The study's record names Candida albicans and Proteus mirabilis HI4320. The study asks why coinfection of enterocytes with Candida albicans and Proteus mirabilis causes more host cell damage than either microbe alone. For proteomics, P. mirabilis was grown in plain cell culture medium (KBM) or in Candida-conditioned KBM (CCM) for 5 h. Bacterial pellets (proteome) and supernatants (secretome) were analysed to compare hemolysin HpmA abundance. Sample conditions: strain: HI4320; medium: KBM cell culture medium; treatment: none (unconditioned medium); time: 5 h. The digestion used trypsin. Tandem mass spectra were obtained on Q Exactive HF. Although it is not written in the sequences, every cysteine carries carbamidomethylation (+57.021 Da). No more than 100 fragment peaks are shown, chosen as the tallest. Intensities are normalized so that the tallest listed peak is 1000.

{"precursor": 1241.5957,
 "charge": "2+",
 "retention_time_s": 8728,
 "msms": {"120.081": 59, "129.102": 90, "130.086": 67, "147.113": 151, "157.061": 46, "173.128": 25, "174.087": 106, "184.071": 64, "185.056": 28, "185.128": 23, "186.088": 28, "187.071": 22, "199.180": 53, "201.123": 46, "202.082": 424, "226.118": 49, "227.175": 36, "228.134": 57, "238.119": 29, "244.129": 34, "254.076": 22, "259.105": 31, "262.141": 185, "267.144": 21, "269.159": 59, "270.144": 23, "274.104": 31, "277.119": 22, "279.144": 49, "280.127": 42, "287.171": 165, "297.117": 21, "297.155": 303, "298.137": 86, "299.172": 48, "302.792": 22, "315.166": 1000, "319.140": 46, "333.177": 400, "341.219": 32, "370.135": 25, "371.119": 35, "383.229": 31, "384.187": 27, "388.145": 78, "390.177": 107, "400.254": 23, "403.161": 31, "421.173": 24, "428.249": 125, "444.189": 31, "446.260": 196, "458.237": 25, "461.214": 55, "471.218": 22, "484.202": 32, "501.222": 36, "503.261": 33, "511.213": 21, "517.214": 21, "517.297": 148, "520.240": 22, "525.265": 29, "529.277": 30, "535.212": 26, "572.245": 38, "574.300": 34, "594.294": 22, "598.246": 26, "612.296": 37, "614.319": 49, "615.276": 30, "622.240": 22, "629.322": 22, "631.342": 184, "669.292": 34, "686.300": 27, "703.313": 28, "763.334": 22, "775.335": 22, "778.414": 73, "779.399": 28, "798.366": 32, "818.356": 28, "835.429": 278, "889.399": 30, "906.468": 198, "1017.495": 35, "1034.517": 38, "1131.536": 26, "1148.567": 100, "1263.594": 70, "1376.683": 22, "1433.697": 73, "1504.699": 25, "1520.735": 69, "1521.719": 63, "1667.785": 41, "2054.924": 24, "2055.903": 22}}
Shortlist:
- NSLINSGEFSGLDNQAGFNAIADK: 99%
Formula: C106H164N30O39
Calculated monoisotopic mass: 2481.1772 Da
Precursor mass error: -0.1 ppm
Explained intensity: 81%
Backbone bonds with an ion: 20 of 23
Protein match: Leucine--tRNA ligase (leuS, B4EV14)
Location: 379-402
Neutral mass: 2481.177 Da
Annotated peaks: {"b3": 315.166, "b2": 202.082, "y3": 333.177, "b3-H2O": 297.155, "y8": 835.429, "y9": 906.468, "y4": 446.260, "y2": 262.141, "y6": 631.342, "a3": 287.171, "y1": 147.113, "y5": 517.297, "b4": 428.249, "int(AGFN)": 390.177, "a2": 174.087, "y11": 1148.567, "y1-H2O": 129.102, "b3-NH3": 298.137, "int(NSGE)": 388.145, "y7": 778.414, "y14": 1433.697, "y12": 1263.594, "y15": 1520.735, "y1-NH3": 130.086, "b2-H2O": 184.071, "imm(F)": 120.081, "int(IN)": 228.134, "int(LI-CO)": 199.180, "y6-NH3": 614.319, "int(NAI)": 299.172, "int(SL)": 201.123, "int(GFN)": 319.140, "y16": 1667.785, "y10": 1034.517, "b6-NH3": 612.296, "int(LI)": 227.175, "y10-NH3": 1017.495, "y2-H2O": 244.129, "int(LIN)": 341.219, "b8-NH3": 798.366, "int(SGE)": 274.104, "int(NSG)": 259.105, "b5-NH3": 525.265, "int(NA)": 186.088, "b2-NH3": 185.056, "y11-NH3": 1131.536, "int(SL-CO)": 173.128, "int(SGEF)": 421.173, "y20": 2054.924, "a4": 400.254, "int(AI)": 185.128, "b6": 629.322, "int(EF)": 277.119, "int(LDNQ)": 471.218, "int(GE)": 187.071, "y13": 1376.683}